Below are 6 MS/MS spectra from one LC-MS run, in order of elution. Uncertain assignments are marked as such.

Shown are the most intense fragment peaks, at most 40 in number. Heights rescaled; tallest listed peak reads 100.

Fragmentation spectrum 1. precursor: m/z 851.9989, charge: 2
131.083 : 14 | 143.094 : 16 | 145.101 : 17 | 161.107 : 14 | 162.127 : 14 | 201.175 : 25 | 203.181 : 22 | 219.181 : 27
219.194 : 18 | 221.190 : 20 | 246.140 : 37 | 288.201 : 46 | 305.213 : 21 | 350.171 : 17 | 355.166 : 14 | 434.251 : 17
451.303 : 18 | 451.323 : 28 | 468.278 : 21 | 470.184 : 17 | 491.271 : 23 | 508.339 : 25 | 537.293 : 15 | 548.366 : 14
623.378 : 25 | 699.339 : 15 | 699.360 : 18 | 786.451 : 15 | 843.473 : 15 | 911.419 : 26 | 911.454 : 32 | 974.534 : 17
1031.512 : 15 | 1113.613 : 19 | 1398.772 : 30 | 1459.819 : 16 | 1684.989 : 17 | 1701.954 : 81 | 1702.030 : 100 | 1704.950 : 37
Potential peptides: none found

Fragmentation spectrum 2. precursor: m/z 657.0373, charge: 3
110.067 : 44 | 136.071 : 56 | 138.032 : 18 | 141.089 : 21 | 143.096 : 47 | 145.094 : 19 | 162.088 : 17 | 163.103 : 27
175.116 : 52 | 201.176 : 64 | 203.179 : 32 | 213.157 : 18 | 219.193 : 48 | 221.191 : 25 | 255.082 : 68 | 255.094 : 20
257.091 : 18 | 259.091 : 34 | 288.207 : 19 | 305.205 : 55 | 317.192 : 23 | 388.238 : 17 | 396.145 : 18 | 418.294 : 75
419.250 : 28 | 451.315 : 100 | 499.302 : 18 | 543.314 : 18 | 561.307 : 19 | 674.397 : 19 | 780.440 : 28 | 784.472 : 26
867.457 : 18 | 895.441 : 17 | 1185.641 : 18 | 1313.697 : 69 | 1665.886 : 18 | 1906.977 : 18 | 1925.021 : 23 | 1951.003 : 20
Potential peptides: unassigned

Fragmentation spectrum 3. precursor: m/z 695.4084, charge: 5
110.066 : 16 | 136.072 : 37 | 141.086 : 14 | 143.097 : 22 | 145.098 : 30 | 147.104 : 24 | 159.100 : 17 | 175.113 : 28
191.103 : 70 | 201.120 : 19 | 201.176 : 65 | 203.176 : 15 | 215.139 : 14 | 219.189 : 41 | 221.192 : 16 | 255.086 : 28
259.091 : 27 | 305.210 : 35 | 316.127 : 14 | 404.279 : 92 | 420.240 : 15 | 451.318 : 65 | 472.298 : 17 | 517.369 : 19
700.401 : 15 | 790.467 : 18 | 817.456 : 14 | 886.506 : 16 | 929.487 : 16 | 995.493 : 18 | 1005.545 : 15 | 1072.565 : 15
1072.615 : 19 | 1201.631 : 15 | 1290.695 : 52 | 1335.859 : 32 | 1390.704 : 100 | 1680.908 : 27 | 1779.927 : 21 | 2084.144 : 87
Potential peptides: unidentified

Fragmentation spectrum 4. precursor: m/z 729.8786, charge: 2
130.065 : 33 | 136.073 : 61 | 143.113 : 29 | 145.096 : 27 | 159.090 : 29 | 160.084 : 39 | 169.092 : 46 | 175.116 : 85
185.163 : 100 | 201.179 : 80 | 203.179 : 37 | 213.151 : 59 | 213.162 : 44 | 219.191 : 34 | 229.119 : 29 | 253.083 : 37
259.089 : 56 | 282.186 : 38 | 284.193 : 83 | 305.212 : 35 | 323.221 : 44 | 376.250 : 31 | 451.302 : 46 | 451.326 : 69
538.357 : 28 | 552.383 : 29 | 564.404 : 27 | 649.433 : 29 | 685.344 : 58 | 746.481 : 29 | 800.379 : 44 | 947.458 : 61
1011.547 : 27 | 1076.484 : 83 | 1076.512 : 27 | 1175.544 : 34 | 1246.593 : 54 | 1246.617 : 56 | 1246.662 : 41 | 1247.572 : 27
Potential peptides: unidentified

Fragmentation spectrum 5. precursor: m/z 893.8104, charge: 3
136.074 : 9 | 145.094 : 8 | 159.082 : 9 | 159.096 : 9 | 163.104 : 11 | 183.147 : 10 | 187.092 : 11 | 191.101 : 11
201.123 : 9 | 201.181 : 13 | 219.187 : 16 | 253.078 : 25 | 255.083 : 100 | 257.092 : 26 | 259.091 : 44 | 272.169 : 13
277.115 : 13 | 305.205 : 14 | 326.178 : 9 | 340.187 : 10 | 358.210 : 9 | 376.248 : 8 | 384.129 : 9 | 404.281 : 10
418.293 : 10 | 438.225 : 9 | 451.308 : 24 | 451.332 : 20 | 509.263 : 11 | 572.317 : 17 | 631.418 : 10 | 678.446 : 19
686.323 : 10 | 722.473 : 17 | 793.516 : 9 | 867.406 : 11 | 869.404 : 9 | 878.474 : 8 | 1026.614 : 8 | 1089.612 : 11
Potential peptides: unassigned

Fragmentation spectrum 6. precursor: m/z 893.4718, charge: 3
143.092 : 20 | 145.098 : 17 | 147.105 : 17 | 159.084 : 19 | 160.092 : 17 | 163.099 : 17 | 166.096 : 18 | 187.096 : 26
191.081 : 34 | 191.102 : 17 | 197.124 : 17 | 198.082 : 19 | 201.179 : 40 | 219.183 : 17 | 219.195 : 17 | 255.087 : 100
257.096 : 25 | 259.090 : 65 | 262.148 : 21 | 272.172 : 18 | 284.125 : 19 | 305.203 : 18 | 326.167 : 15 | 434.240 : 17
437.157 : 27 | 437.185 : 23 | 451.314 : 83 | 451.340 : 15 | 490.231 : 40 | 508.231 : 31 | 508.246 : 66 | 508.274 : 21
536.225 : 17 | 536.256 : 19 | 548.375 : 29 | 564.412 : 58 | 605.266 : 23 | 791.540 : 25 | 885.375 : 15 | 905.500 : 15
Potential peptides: unidentified

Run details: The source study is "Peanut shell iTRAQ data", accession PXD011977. Sample: Arachis hypogaea. The protease here was trypsin. Spectra from TripleTOF 5600.